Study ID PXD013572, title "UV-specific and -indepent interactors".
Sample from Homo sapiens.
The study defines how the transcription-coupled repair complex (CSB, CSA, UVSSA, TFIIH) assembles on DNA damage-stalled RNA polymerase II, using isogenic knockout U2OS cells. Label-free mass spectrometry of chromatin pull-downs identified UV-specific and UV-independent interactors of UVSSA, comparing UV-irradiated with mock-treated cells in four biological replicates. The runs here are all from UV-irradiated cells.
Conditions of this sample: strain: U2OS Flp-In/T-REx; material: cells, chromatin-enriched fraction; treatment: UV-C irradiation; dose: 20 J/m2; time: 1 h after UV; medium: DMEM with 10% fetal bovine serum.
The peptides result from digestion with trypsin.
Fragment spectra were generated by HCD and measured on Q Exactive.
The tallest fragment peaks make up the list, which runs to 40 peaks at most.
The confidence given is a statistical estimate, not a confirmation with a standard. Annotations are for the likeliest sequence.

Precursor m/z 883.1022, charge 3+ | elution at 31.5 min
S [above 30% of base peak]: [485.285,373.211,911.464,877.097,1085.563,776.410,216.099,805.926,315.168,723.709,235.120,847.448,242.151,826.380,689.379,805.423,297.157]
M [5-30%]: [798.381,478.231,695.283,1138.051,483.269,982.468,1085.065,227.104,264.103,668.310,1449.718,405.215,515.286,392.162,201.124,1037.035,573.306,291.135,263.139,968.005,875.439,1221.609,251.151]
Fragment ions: y3 +PEK at 373.211, y5 +AA at 515.286, y14(2+) at 805.423, y16(2+) +PD at 911.464, y17(2+) +I at 968.005, y19(2+) +PH at 1085.065, b7 at 826.380, b20(2+) at 1138.051, b6-18 at 695.283, a7 at 798.381, precursor-18(3+) at 877.097, y14(2+) iso1 at 805.926
Peptide: EGYEPHIPDHLRPEYGLEAAPEK
Reliability: 0.90
Mods: none | Elemental formula: C119H175N31O38 | Calculated monoisotopic mass: 2646.2714 Da | Explained intensity: 35% | Backbone bonds with an ion: 6 of 22 | From protein: UV-stimulated scaffold protein A (UVSSA, Q2YD98) | Precursor neutral mass: 2646.285 Da